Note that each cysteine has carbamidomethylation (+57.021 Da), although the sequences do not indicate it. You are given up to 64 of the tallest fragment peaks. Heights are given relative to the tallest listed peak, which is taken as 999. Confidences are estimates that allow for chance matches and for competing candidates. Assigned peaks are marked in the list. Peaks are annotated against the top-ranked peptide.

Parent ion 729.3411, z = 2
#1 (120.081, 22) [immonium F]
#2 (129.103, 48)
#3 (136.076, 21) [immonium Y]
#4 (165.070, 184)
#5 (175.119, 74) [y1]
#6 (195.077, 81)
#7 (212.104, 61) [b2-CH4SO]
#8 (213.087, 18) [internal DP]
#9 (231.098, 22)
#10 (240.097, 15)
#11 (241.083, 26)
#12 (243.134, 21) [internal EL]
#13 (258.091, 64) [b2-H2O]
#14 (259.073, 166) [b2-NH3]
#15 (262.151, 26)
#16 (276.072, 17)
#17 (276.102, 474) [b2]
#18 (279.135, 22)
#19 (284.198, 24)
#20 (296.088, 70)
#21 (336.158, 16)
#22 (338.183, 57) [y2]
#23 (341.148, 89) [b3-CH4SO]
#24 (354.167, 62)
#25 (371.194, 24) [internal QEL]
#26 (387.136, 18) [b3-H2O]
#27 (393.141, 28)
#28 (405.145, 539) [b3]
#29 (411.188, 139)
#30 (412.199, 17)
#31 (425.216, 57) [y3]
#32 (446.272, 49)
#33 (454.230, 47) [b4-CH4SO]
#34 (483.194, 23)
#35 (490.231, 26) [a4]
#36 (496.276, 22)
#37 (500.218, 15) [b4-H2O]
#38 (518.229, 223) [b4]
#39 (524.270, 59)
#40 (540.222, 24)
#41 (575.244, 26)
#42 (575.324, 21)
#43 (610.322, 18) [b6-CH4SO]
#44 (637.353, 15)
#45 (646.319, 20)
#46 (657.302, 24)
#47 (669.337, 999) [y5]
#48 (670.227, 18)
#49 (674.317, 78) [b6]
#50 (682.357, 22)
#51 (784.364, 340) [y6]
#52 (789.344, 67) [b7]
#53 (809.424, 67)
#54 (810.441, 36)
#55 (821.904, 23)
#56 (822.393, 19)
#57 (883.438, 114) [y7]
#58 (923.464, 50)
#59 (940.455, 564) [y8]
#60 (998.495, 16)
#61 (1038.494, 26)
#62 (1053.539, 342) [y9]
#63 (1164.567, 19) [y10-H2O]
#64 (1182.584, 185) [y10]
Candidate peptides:
* M(+15.99)QELGVDPFSYR: 99%
PTMs: oxidation on M1
Formula: C64H96N16O21S
Share of listed intensity explained: 78%
Protein's organism: Homo sapiens
Measured neutral mass: 1456.668 Da

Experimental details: The sample analysed here came from Homo sapiens. The peptides result from digestion with trypsin. MS2 fragmentation method: HCD.